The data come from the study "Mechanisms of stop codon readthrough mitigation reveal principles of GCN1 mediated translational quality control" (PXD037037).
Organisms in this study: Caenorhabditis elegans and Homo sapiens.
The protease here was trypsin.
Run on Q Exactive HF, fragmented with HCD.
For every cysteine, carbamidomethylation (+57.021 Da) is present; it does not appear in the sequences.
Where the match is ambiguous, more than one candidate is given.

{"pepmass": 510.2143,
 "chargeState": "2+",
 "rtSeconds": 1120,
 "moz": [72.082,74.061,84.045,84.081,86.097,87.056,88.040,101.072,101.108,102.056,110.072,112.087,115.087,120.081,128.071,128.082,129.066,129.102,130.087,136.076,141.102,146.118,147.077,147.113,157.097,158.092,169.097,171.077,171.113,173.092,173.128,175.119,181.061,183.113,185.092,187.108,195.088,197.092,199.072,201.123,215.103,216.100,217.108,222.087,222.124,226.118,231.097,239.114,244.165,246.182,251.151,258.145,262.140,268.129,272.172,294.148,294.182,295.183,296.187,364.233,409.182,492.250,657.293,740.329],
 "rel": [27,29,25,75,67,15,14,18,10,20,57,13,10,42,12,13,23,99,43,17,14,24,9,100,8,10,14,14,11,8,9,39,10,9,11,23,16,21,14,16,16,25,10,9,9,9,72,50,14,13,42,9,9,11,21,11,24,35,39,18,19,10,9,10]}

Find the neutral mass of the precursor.
A neutral mass of 1018.414 Da follows from (m/z − 1.00728) × 2.

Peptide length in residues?
8 amino acid residues.

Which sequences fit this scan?
TNM(ox)ESFM(ox)K 0.99

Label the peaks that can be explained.
147.113 y1, 129.102 y1-H2O, 84.081 imm(K-NH3), 130.087 y1-NH3, 120.081 imm(F), 74.061 a1, 84.045 imm(E-H2O), 216.100 b2, 102.056 imm(E), 87.056 imm(N), 199.072 b2-NH3, 294.148 y2, 101.108 imm(K), 740.329 y6-CH4SO, 657.293 y5

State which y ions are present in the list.
y1, y2 and y5.